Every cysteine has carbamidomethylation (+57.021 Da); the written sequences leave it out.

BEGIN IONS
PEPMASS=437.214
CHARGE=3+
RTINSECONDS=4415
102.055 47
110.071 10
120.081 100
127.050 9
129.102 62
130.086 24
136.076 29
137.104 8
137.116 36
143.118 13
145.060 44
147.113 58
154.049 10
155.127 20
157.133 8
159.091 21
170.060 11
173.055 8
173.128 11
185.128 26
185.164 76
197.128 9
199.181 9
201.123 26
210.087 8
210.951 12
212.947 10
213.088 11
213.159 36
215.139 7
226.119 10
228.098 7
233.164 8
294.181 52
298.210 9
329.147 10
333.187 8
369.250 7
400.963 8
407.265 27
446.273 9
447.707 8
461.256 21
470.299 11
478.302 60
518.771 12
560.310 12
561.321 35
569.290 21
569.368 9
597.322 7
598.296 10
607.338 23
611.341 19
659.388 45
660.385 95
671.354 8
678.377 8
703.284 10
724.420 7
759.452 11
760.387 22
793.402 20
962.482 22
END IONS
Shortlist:
* N[Deamidated]GTDKDAEALFK	firm
Modified residues: deamidation on N1; Chemical formula: C56H88N14O22; Calculated monoisotopic mass: 1308.6198 Da; Protein match: Caspase-7 (CASP7, P55210); Taxon: Homo sapiens
Explained peaks: 102.055 Imm-E, 120.081 Imm-F, 129.102 y1-H2O, 130.086 y1-NH3, 145.060 a2, 147.113 y1, 173.055 b2, 294.181 y2, 407.265 y3, 461.256 y8(2+), 478.302 y4, 518.771 y9(2+), 569.290 y10(2+), 607.338 y5, 678.377 y6, 703.284 b7, 793.402 y7

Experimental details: The sample material stems from Homo sapiens. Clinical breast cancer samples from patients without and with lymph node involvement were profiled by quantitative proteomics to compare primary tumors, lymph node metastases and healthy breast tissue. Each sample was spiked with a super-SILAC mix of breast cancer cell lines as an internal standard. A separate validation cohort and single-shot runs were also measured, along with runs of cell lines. Digestion protease: trypsin. Fragmentation type: HCD.